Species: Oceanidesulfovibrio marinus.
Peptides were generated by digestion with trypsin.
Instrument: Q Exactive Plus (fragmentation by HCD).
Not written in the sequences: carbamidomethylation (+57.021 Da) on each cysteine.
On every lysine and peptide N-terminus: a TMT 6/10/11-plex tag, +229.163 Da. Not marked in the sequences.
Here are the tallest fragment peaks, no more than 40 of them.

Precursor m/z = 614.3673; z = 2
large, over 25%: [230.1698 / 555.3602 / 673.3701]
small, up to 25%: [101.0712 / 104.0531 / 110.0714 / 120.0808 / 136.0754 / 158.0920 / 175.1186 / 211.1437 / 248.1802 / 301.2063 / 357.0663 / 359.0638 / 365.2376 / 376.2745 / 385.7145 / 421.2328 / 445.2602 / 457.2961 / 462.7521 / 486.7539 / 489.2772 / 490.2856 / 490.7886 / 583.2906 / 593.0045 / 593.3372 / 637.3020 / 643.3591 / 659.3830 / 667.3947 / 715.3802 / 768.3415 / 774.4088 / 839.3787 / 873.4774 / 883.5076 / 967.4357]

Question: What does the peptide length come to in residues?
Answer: 10 residues long.

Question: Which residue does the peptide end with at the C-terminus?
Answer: R, that is, arginine.

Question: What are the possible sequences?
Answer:
1. AGSIDPLIGR (almost certain, 99%)

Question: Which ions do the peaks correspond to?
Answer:
  555.3602 y5+
  673.3701 b5+
  230.1698 cleaved tag
  175.1186 y1+
  301.2063 b1+
  445.2602 b3+
  211.1437 internal-PL
  883.5076 b7+
  158.0920 y1-NH3+
Probably co-isolated: YEDMAQVDGLQSVR (3+), giving y4+ 489.2772, b3+ 637.3020, y6+ 659.3830, b4+ 768.3415, y7+ 774.4088, b5+ 839.3787, y8+ 873.4774, b6+ 967.4357